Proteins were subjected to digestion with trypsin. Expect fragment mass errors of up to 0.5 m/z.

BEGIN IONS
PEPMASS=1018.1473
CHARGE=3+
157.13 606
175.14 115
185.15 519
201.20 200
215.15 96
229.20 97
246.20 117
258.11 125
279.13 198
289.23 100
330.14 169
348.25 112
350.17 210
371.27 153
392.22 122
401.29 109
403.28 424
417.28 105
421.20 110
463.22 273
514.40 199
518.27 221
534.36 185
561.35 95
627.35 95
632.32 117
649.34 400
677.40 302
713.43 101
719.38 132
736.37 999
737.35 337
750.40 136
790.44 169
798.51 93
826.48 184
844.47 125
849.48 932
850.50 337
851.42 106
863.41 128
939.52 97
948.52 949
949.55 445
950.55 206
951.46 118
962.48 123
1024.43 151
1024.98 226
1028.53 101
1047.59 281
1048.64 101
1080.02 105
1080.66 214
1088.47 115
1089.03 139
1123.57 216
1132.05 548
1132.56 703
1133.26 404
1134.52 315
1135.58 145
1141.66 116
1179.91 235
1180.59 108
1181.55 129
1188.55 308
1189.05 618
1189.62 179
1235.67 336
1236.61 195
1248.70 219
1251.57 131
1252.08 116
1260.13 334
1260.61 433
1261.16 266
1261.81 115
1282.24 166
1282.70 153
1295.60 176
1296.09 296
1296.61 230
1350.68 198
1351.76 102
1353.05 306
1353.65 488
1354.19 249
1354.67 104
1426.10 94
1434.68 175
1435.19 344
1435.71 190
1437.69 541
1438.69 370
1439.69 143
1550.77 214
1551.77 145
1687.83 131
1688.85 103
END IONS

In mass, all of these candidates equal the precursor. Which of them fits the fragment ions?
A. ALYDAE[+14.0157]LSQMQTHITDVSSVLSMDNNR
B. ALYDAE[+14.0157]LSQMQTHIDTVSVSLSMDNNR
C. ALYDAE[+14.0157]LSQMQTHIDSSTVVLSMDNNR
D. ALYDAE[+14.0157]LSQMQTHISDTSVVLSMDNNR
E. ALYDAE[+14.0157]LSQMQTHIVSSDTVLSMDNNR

Answer: D (ALYDAE[+14.0157]LSQMQTHISDTSVVLSMDNNR).

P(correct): 90%
Ions assigned: 175.14 = y1; 289.23 = y2; 403.28 = y3; 518.27 = y4; 649.34 = y5; 736.37 = y6; 849.48 = y7; 948.52 = y8; 1047.59 = y9; 1134.52 = y10; 1235.67 = y11; 1350.68 = y12; 1437.69 = y13; 1550.77 = y14; 1687.83 = y15; 844.47 = y15++; 1024.43 = y18++; 1088.47 = y19++; 1132.05 = y20++; 1189.05 = y21++; 1260.13 = y22++; 1295.60 = y23++; 1353.05 = y24++; 1434.68 = y25++; 185.15 = b2; 348.25 = b3; 463.22 = b4; 534.36 = b5; 677.40 = b6; 790.44 = b7; 632.32 = y5-NH3; 157.13 = y1-H2O or a2; 719.38 = y13++ or y6-NH3; 737.35 = y6 13C; 850.50 = y7 13C; 949.55 = y8 13C; 1048.64 = y9 13C; 1135.58 = y10 13C; 1236.61 = y11 13C; 1351.76 = y12 13C; 1438.69 = y13 13C; 1551.77 = y14 13C; 1688.85 = y15 13C